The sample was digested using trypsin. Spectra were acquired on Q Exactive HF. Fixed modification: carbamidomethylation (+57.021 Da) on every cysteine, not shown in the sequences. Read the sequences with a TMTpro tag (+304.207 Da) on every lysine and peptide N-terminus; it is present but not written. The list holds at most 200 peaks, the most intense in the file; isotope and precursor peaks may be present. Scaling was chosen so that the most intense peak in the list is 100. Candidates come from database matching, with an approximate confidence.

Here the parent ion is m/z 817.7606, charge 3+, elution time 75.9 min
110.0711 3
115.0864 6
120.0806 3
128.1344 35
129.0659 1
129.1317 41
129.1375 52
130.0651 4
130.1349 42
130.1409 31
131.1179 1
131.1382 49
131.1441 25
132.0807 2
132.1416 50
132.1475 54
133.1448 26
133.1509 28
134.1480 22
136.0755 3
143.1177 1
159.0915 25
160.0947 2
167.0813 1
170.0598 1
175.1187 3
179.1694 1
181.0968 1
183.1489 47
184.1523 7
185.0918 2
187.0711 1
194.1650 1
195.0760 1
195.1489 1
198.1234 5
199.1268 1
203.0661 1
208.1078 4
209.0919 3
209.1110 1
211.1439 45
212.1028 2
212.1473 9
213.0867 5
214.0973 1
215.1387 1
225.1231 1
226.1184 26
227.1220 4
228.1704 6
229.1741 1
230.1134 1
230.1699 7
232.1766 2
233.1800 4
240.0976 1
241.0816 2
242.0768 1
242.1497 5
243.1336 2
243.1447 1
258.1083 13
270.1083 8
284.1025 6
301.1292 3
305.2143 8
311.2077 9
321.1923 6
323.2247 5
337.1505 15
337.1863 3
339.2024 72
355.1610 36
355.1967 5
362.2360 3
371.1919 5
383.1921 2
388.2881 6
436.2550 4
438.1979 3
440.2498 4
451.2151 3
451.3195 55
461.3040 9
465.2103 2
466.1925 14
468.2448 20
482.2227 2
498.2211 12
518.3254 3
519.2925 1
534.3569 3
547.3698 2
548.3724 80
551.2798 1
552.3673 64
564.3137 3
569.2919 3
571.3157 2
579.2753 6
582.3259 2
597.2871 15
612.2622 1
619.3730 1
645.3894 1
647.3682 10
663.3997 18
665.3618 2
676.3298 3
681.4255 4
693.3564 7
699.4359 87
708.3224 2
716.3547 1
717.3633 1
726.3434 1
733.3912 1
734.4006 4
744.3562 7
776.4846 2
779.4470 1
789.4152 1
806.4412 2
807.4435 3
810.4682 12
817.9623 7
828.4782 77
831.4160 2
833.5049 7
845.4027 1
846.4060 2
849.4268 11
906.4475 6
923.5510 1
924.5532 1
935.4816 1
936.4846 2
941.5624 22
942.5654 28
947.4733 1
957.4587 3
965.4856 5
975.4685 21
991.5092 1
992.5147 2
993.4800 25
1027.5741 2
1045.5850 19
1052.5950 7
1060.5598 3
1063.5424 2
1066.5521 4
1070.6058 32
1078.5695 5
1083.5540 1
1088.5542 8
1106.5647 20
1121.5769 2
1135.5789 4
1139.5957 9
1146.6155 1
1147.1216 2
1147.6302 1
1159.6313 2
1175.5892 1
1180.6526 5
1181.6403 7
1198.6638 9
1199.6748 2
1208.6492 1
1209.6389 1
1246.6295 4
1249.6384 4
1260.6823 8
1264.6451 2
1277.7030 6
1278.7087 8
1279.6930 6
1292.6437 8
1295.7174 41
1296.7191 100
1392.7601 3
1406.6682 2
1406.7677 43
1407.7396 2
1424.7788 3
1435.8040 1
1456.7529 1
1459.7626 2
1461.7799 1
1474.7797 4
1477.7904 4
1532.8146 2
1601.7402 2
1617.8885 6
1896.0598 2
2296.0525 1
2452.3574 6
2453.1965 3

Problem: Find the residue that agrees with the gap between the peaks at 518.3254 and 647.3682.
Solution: A difference of 129.0428 is observed; it matches glutamate (E), residue mass 129.0426.

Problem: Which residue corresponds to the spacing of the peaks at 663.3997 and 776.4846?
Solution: Gap 113.0849: leucine or isoleucine (L/I), residue mass 113.0841.

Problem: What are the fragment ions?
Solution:
451.3195,y1
548.3724,y2
663.3997,y3
776.4846,y4
833.5049,y5
1045.5850,y7
1159.6313,y8
362.2360,b1
461.3040,b2
518.3254,b3
647.3682,b4
734.4006,b5
849.4268,b6
906.4475,b7
993.4800,b8
1106.5647,b9
1292.6437,b10
645.3894,y3-H2O
1027.5741,y7-H2O
571.3157,y8-H2O++
831.4160,b6-H2O
975.4685,b8-H2O
1088.5542,b9-H2O
1601.7402,b13-NH3
619.3730,a4
965.4856,a8
1078.5695,a9
1264.6451,a10
270.1083,internal PDG
383.1921,internal PDGI
498.2211,internal PDGID
159.0915,Imm-W
305.2143,whole tag
128.1344,reporter
129.1317,reporter
129.1375,reporter
130.1349,reporter
130.1409,reporter
131.1382,reporter
131.1441,reporter
132.1416,reporter
132.1475,reporter
133.1448,reporter
133.1509,reporter
134.1480,reporter
160.0947,Imm-W isotope

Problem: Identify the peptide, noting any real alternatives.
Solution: GVGESDGSIWNPDGIDPK (confidence 99%)